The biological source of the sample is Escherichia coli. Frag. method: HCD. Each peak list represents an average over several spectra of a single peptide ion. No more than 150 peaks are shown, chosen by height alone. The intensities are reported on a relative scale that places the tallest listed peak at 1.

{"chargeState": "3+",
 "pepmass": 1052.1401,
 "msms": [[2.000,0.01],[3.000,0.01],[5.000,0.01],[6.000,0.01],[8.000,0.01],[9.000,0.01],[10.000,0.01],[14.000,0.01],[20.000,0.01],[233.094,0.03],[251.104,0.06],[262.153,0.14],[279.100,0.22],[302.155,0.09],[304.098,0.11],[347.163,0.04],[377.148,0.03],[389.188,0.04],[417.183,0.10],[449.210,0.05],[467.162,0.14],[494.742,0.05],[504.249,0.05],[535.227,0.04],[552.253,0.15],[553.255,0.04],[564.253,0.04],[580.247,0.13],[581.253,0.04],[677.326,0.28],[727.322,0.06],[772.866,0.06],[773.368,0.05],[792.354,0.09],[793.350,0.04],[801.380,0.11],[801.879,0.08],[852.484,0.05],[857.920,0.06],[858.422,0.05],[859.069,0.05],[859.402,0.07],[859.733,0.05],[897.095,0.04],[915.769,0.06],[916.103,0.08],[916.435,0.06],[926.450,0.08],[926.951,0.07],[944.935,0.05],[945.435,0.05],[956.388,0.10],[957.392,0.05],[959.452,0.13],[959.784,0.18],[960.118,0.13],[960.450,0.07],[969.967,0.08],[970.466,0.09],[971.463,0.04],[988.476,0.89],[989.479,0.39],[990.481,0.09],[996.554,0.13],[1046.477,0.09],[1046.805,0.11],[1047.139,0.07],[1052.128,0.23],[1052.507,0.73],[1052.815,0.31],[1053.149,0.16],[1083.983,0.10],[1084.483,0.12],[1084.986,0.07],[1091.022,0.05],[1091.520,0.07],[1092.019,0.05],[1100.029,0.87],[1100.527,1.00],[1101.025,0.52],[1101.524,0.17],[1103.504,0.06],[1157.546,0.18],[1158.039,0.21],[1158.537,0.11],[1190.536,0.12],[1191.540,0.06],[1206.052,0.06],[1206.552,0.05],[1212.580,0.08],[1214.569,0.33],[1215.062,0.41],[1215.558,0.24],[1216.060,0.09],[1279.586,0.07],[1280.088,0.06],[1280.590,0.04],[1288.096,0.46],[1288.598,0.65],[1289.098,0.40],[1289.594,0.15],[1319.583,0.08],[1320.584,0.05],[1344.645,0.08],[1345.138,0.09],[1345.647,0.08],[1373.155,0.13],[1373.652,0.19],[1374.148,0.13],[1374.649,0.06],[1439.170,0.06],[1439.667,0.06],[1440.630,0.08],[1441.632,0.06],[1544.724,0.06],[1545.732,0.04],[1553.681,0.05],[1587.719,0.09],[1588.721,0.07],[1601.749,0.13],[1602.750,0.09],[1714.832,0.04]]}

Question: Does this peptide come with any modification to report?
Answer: Negative.

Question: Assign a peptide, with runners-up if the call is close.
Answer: YDMGLFNDPYSHLGPKESDPVDTNAESR
Match confidence: confident

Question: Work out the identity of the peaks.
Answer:
mz,ion
251.104,a2
262.153,y2
279.100,b2
302.155,int MGL
304.098,int DMG
377.148,int FND
417.183,int DMGL
467.162,b4
494.742,y9^2
552.253,y10^2
580.247,b5
581.253,b5 isotope
677.326,y6
727.322,b6
772.866,y14^2
773.368,y14^2 isotope
792.354,y7
793.350,y7 isotope
801.380,y15^2
801.879,y15^2 isotope
857.920,y16^2
858.422,y16^2 isotope
915.769,y25^3
916.103,y25^3 isotope
916.435,y25^3 2nd isotope
926.450,y17^2
926.951,y17^2 isotope
956.388,b8
957.392,b8 isotope
959.452,y26^3
959.784,y26^3 isotope
960.118,y26^3 2nd isotope
960.450,y26^3 3rd isotope
969.967,y18^2
970.466,y18^2 isotope
988.476,y9
989.479,y9 isotope
990.481,y9 2nd isotope
1046.477,prec-NH3^3
1046.805,prec-NH3^3 isotope
1047.139,prec-NH3^3 2nd isotope
1083.983,b19^2
1084.483,b19^2 isotope
1084.986,b19^2 2nd isotope
1091.022,y20-H2O^2
1091.520,y20-NH3^2
1092.019,y20-NH3^2 isotope
1100.029,y20^2
1100.527,y20^2 isotope
1101.025,y20^2 2nd isotope
1101.524,y20^2 3rd isotope
1103.504,y10
1157.546,y21^2
1158.039,y21^2 isotope
1158.537,y21^2 2nd isotope
1190.536,y11
1191.540,y11 isotope
1206.052,y22-NH3^2
1206.552,y22-NH3^2 isotope
1214.569,y22^2
1215.062,y22^2 isotope
1215.558,y22^2 2nd isotope
1216.060,y22^2 3rd isotope
1279.586,y23-NH3^2
1280.088,y23-NH3^2 isotope
1280.590,y23-NH3^2 2nd isotope
1288.096,y23^2
1288.598,y23^2 isotope
1289.098,y23^2 2nd isotope
1289.594,y23^2 3rd isotope
1319.583,y12
1320.584,y12 isotope
1344.645,y24^2
1345.138,y24^2 isotope
1345.647,y24^2 2nd isotope
1373.155,y25^2
1373.652,y25^2 isotope
1374.148,y25^2 2nd isotope
1374.649,y25^2 3rd isotope
1544.724,y14
1545.732,y14 isotope
1553.681,b13
1601.749,y15
1602.750,y15 isotope
1714.832,y16